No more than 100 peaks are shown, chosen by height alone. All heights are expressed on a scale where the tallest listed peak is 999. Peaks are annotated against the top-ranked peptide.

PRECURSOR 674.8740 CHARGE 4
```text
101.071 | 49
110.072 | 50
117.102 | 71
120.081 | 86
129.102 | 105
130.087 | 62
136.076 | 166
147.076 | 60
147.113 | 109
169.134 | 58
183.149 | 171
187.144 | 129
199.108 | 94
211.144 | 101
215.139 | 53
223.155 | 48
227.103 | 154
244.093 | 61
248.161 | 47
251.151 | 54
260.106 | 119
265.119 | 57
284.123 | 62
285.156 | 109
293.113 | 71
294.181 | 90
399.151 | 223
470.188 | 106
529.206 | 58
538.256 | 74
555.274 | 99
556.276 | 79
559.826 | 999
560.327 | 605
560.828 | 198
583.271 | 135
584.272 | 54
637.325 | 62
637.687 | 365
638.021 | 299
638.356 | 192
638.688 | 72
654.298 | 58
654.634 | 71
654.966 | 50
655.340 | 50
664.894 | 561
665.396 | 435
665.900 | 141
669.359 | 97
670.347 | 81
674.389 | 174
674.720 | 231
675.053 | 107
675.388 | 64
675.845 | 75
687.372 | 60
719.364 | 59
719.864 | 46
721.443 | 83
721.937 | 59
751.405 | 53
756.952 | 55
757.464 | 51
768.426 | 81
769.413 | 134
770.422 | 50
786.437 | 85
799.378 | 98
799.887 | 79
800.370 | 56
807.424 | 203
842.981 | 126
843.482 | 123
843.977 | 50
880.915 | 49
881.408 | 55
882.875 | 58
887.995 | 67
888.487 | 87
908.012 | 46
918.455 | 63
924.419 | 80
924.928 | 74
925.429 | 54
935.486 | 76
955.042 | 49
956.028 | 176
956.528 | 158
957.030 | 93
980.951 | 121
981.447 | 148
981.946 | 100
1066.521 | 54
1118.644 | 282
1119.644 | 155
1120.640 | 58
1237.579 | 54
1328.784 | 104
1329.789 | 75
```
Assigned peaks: 110.07 (immonium H); 129.10 (y1-H2O); 130.09 (y1-NH3); 147.11 (y1); 183.15 (internal LP-CO); 187.14 (a2); 199.11 (internal PE-CO); 211.14 (internal LP); 215.14 (b2); 227.10 (internal PE); 244.09 (internal GDA); 248.16 (y2); 284.12 (internal PEG); 399.15 (internal PEGD); 470.19 (internal PEGDA); 559.83 (y11^2); 560.33 (y11^2 13C); 560.83 (y11^2 13C2); 583.27 (internal PEGDAL); 584.27 (internal PEGDAL 13C); 637.69 (y19^3); 638.02 (y19^3 13C); 638.36 (y19^3 13C2); 638.69 (y19^3 13C3); 664.89 (y13^2); 665.40 (y13^2 13C); 665.90 (y13^2 13C2); 669.36 (b7-H2O); 670.35 (b7-NH3); 687.37 (b7); 721.44 (y14^2); 756.95 (y15^2); 768.43 (b8-H2O); 769.41 (b8-NH3); 770.42 (b8-NH3 13C); 786.44 (b8); 842.98 (y17^2); 843.48 (y17^2 13C); 843.98 (y17^2 13C2); 956.03 (y19^2); 956.53 (y19^2 13C); 957.03 (y19^2 13C2); 1118.64 (y11); 1119.64 (y11 13C); 1120.64 (y11 13C2); 1328.78 (y13); 1329.79 (y13 13C)
Best match: TLNTSGLVPEGDALPIPGAHRPGVVTK
Estimated probability: 0.99
Also possible: -
Chemical formula: C119H198N34O37; Monoisotopic mass: 2695.4657 Da; Explained intensity: 65%; Backbone bonds with an ion: 10 of 26
Probably co-isolated: LGNMQGLVEDFK (2+), giving 285.16 (b3); 294.18 (y2); 538.26 (y4); 637.33 (y5); 807.42 (y7); 935.49 (y8); 1066.52 (y9)

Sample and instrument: Derived from Homo sapiens. Recorded for this sample: method: Q Exactive, LC-MS/MS. Frag. method: HCD.